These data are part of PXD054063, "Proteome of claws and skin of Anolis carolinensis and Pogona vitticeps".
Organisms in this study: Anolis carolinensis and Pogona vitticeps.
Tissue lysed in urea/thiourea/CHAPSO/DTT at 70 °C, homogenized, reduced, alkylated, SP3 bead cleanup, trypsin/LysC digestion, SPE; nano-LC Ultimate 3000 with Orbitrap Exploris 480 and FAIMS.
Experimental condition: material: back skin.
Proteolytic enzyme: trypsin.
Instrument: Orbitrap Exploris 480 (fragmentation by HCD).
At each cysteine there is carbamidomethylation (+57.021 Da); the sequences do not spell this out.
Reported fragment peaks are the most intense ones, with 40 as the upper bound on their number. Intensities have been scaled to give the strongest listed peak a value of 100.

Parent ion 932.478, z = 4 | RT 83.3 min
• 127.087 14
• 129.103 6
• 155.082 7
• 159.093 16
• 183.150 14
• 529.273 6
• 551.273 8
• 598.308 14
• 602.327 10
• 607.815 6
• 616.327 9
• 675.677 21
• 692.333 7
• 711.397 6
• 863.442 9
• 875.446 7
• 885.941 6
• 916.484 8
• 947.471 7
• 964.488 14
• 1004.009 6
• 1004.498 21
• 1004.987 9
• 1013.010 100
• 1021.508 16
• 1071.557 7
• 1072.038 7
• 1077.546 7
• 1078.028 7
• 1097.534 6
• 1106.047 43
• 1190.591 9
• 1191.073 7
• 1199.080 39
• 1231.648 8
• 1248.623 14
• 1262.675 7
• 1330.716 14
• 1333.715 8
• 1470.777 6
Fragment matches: y_5 at 598.308 | y_6 +I at 711.397 | y_10 at 1262.675 | y_11 +A at 1333.715 | y_12 +H at 1470.777 | y_18 2+ at 1013.010 | y_18 3+ at 675.677 | y_19 2+ +E at 1077.546 | y_20 2+ +G at 1106.047 | y_21 2+ +W at 1199.080 | y_22 2+ +V at 1248.623 | b_5 at 529.273 | b_6 +Y at 692.333 | b_7 +K(carb) at 863.442 | b_8 +T at 964.488 | b_9 +G at 1021.508 | b_11 +PI at 1231.648 | b_11 2+ at 616.327 | b_12 +V at 1330.716 | y_18-H2O 2+ at 1004.009 | y_20-NH3 2+ at 1097.534 | b_8-NH3 at 947.471 | b_9-NH3 at 1004.498 | b_10-NH3 2+ at 551.273 | b_11-NH3 2+ at 607.815 | int(GP-CO) at 127.087 | int(GP) at 155.082 | imm. W at 159.093
Match: GTRVDYK(carb)TGPIVWGEPGTNGQHAFYQLIHQGTR, 40% or something unlisted, 60%
Neutral mass: 3725.883 Da